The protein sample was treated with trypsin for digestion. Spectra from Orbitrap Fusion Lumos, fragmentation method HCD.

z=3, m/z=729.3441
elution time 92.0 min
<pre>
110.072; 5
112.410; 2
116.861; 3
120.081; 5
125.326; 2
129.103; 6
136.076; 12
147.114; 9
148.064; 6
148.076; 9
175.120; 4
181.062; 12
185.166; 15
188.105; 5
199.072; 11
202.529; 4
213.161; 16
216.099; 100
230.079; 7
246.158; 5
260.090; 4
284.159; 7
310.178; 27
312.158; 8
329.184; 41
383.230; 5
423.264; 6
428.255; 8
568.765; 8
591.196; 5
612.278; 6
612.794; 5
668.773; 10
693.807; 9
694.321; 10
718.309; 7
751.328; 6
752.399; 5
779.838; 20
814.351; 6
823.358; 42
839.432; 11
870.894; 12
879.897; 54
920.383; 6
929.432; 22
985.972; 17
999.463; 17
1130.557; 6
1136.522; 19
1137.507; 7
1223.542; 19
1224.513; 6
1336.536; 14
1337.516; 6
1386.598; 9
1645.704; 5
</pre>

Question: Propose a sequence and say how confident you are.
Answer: SQLVLSGDYSHC(cam)SSQNLYK
Posterior probability: 99%

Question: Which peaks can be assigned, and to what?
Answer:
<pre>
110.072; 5 Imm-H
112.410; 2 n/a
116.861; 3 n/a
120.081; 5 n/a
125.326; 2 n/a
129.103; 6 y1-H2O
136.076; 12 Imm-Y
147.114; 9 y1
148.064; 6 n/a
148.076; 9 n/a
175.120; 4 n/a
181.062; 12 n/a
185.166; 15 int(LV-CO)
188.105; 5 a2
199.072; 11 b2-NH3
202.529; 4 n/a
213.161; 16 int(LV)
216.099; 100 b2
230.079; 7 n/a
246.158; 5 n/a
260.090; 4 int(SGD)
284.159; 7 n/a
310.178; 27 y2
312.158; 8 b3-NH3
329.184; 41 b3
383.230; 5 n/a
423.264; 6 y3
428.255; 8 b4
568.765; 8 y9²⁺
591.196; 5 n/a
612.278; 6 y10²⁺
612.794; 5 n/a
668.773; 10 n/a
693.807; 9 y11²⁺
694.321; 10 n/a
718.309; 7 n/a
751.328; 6 y12²⁺
752.399; 5 y6
779.838; 20 y13²⁺
814.351; 6 y14-H2O²⁺
823.358; 42 y14²⁺
839.432; 11 y7
870.894; 12 y15-H2O²⁺
879.897; 54 y15²⁺
920.383; 6 n/a
929.432; 22 y16²⁺
985.972; 17 y17²⁺
999.463; 17 y8
1130.557; 6 n/a
1136.522; 19 y9
1137.507; 7 n/a
1223.542; 19 n/a
1224.513; 6 n/a
1336.536; 14 n/a
1337.516; 6 n/a
1386.598; 9 n/a
1645.704; 5 y14
</pre>

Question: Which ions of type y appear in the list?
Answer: y1, y2, y3, y6, y7, y8, y9, y10, y11, y12, y13, y14, y15, y16 and y17.

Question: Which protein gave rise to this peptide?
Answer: Protein irg-7 (irg-7, A0A131MBU3), residues 611 to 629.